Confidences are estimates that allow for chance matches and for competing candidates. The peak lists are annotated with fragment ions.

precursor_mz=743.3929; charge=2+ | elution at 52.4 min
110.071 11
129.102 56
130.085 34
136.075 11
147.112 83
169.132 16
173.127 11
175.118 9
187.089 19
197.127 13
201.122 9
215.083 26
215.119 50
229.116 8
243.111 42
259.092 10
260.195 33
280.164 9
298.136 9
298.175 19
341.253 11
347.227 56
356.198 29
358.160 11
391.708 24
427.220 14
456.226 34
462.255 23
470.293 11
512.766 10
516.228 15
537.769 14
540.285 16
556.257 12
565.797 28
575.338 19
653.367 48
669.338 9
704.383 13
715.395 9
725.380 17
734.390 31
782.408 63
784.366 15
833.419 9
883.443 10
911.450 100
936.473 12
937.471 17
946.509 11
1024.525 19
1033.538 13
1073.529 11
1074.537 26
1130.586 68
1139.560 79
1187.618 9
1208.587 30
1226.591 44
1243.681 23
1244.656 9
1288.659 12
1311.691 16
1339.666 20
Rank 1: not identified
Neutral mass: 1484.771 Da

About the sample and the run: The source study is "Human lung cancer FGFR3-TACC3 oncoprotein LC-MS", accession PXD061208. Sample from Homo sapiens. Sample details: strain: A549; material: cell lysate immunoprecipitate; extract: anti-FLAG immunoprecipitation. Protease: trypsin. Instrument used: Orbitrap Exploris 480. Fragmentation used: HCD.